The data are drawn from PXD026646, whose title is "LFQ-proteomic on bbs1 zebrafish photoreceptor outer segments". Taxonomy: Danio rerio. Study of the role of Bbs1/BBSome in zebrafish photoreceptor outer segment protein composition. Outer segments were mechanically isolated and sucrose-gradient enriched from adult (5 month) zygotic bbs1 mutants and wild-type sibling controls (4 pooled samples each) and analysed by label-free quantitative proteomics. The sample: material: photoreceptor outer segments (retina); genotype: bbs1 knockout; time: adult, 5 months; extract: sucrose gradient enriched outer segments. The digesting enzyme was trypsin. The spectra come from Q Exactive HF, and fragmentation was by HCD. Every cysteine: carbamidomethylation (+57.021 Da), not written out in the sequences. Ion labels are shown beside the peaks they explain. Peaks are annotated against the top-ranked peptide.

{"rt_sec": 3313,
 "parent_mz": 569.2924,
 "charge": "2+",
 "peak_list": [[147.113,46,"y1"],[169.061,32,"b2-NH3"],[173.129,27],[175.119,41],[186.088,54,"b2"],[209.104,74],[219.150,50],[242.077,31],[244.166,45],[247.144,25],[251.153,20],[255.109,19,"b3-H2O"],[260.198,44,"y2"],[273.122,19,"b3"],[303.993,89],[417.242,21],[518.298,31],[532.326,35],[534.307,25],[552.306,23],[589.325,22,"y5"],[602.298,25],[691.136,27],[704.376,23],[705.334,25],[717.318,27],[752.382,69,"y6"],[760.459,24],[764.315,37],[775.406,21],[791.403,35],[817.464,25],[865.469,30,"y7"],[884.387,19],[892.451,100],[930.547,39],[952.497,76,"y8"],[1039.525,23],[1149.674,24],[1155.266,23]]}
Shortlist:
- GQSIYDVDLK: 0.99
Mass error: -1.0 ppm
Intensity explained: 28%
Bonds covered: 6 of 9
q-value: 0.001
Protein: Hemopexin (hpx, Q6PHG2)
Position in protein: 372-381
Taxon: Danio rerio
Precursor neutral mass: 1136.570 Da
Order not fixed by the main ion series: G1-Q2, D6-D8